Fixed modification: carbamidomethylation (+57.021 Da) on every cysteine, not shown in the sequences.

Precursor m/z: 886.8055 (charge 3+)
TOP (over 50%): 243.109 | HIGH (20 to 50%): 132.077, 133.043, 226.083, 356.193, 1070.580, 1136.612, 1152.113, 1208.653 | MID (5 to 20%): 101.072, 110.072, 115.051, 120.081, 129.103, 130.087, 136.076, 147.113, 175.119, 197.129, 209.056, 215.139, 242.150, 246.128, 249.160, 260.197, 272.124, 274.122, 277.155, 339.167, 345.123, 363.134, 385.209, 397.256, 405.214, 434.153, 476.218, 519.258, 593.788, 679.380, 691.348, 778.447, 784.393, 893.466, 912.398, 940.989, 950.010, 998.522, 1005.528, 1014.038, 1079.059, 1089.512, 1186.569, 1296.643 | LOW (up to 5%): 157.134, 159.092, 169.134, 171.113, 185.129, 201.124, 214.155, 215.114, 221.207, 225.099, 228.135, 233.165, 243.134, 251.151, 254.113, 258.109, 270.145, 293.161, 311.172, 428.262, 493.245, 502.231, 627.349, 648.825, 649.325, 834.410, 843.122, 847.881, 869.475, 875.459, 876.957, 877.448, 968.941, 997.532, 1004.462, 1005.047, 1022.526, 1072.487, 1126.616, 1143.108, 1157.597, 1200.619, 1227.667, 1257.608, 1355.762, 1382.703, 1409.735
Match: NQIYIQLSEVDKTKEELTEHIK
Certainty: 99%
Modifications: none
Cleavages seen: 15 of 21
Observed mass: 2657.395 Da
Stretches of unproven order: N1-Q2, S8-D11, E16-L17, T18-E19
What each peak is: [(101.072, "Imm-Q"), (110.072, "Imm-H"), (129.103, "y1-H2O"), (130.087, "y1-NH3"), (136.076, "Imm-Y"), (147.113, "y1"), (197.129, "internal LT-H2O"), (201.124, "internal LS"), (214.155, "internal QI-CO"), (215.114, "a2"), (215.139, "internal LT"), (225.099, "b2-H2O"), (226.083, "b2-NH3"), (242.150, "internal QI"), (243.109, "b2"), (243.134, "internal EL"), (249.160, "internal IY-CO"), (251.151, "internal HI"), (260.197, "y2"), (277.155, "internal IY"), (339.167, "b3-NH3"), (356.193, "b3"), (397.256, "y3"), (405.214, "internal QIY"), (502.231, "b4-NH3"), (519.258, "b4"), (627.349, "y5"), (869.475, "y7"), (893.466, "y15^2"), (950.010, "y16^2"), (998.522, "y8"), (1005.528, "y17-NH3^2"), (1014.038, "y17^2"), (1070.580, "y18^2"), (1126.616, "y9"), (1143.108, "y19-H2O^2"), (1152.113, "y19^2"), (1208.653, "y20^2"), (1227.667, "y10"), (1355.762, "y11")]

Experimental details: The material is from Homo sapiens. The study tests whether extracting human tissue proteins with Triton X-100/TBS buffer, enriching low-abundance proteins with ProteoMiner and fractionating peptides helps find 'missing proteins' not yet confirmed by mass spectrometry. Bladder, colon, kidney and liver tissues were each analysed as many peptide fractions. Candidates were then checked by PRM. Peptides were generated by digestion with trypsin. Ions fragmented via HCD.